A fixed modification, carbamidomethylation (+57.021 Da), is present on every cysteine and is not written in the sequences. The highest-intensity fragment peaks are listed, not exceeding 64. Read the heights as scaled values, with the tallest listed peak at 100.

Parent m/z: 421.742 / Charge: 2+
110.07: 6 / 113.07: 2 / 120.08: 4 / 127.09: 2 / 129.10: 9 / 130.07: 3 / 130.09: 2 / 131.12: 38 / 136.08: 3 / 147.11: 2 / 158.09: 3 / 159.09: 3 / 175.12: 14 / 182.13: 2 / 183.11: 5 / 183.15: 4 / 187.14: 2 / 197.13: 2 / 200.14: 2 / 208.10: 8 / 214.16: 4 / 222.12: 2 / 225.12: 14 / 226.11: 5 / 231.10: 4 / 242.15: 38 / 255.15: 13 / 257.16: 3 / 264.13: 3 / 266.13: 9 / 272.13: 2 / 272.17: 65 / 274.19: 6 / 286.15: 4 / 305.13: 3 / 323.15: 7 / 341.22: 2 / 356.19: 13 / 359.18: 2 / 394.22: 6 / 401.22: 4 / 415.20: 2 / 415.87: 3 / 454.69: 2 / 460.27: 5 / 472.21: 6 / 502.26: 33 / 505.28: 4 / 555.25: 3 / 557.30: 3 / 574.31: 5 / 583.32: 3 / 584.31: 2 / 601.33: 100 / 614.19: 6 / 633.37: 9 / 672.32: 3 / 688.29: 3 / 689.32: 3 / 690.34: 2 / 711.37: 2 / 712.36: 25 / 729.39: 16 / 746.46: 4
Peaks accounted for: 601.33 [y5], 272.17 [y2], 242.15 [b2], 502.26 [y4], 712.36 [y6-NH3], 729.39 [y6], 175.12 [y1], 225.12 [b2-NH3], 255.15 [y2-NH3], 356.19 [y6-H2O(2+)], 401.22 [y3], 214.16 [a2], 231.10 [int(TE)], 158.09 [y1-NH3], 583.32 [y5-H2O], 711.37 [y6-H2O], 341.22 [b3], 584.31 [y5-NH3]
What it could be:
* LQVTEPR - 0.99
PTMs: none; Theoretical neutral mass: 841.4658 Da; Explained intensity: 62%; Organism: Pogona vitticeps

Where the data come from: Organisms in this study: Anolis carolinensis and Pogona vitticeps. The study tests whether genes linked to claws (hair keratin homologs and epidermal differentiation complex genes EDYM1 and EDCCs) are expressed as proteins in lizard claws. Claws or claw-bearing toes and skin of the green anole and bearded dragon were compared by shotgun proteomics. Conditions of this sample: material: back skin. Proteins were subjected to digestion with trypsin. Setup: Orbitrap Exploris 480, HCD.